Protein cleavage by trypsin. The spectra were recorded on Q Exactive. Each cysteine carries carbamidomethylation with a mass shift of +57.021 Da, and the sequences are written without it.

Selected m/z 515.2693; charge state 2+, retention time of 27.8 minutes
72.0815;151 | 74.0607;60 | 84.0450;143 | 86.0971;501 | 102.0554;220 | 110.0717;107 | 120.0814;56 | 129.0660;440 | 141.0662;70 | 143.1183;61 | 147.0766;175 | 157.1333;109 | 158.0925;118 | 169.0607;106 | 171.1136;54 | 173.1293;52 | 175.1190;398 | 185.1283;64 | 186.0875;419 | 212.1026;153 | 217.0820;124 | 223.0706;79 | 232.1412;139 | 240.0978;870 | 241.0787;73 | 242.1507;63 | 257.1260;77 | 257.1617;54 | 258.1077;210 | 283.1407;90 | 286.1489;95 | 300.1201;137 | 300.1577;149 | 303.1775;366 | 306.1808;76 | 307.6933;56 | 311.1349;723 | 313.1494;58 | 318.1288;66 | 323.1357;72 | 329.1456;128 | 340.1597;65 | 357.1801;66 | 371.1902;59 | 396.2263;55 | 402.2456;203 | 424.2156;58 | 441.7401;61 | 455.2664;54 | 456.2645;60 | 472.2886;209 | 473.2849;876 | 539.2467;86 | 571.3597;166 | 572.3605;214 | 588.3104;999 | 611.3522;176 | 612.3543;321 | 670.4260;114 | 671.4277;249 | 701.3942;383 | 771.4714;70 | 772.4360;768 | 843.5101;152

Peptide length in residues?
The peptide is 10 residues long.

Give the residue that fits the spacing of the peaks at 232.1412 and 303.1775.
Gap: 71.0363 | Match: alanine (A) | Residue mass: 71.0371

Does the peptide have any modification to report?
Negative.

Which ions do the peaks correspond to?
y1+	175.12
y2+	232.14
y3+	303.18
y4+	402.25
y5+	473.28
y6+	588.31
y7+	701.39
y8+	772.44
b2+	258.11
b3+	329.15
y1-NH3+	158.09
y3-NH3+	286.15
y9-H2O++	441.74
b2-H2O+	240.10
b2-NH3+	241.08
b3-H2O+	311.13
b4-H2O+	424.22
b5-H2O+	539.25
a1+	102.06
internal AG	129.07
internal AV-CO	143.12
internal AL-CO	157.13
internal AV	171.11
internal AL	185.13
internal AVA	242.15
internal ALD	300.16
internal DAVA	357.18
internal ALDA	371.19
imm. V	72.08
imm. E-H2O	84.05
imm. L/I	86.10

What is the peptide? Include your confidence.
  EQALDAVAGR, probability 99%
Probably mixed in: ANATVVPTVR/2 at m/z 514.30, with b2+ 186.09, b3+ 257.13, y4+ 472.29, y5+ 571.36, y6+ 670.43, y7+ 771.47